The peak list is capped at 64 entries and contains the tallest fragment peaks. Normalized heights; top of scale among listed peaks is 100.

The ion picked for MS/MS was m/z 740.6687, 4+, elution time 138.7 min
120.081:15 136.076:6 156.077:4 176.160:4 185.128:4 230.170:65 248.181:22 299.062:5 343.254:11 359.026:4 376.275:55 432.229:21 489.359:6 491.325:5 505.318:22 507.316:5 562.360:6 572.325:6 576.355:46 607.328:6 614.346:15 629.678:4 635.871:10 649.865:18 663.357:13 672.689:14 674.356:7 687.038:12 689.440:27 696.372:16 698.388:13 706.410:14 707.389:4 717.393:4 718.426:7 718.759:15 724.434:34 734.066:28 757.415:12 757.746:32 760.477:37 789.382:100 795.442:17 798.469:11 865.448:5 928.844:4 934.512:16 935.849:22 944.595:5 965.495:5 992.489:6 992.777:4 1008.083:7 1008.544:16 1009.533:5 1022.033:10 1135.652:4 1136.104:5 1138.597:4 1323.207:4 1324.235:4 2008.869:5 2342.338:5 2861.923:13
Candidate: [TMT6plex]-SDLEDQRVVK[TMT6plex]EEEAIALAEK[TMT6plex]
Estimated confidence: 99%
Modifications: a TMT 6/10/11-plex tag on the N-terminus, a TMT 6/10/11-plex tag on K10 and a TMT 6/10/11-plex tag on K20 | Calculated mass: 2958.6482 Da | Precursor error: -0.9 ppm | Bond coverage: 11 of 19 | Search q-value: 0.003 | Order not shown by the fragments: S1-D2, L3-E4, Q6-E12
Annotation:
- internal AI, 185.128
- tag ion, 230.170
- y1, 376.275
- b2, 432.229
- y2, 505.318
- y3, 576.355
- b12 3+, 629.678
- b13 3+, 672.689
- b4, 674.356
- y4, 689.440
- b14 3+, 696.372
- y15 3+, 724.434
- b15 3+, 734.066
- b16 3+, 757.746
- y5, 760.477
- b5, 789.382
- b17 3+, 795.442
- y7, 944.595
- b13 2+, 1008.544

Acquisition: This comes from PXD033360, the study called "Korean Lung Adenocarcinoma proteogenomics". The sample was taken from Homo sapiens. Recorded for this sample: material: lung tissue; clinical group: never-smoker lung adenocarcinoma without EGFR or ALK alteration; extract: tryptic peptides, high-pH reversed-phase fraction, global proteome; fraction: 12. The proteins were cleaved with trypsin. Instrument = Q Exactive; fragmentation = HCD.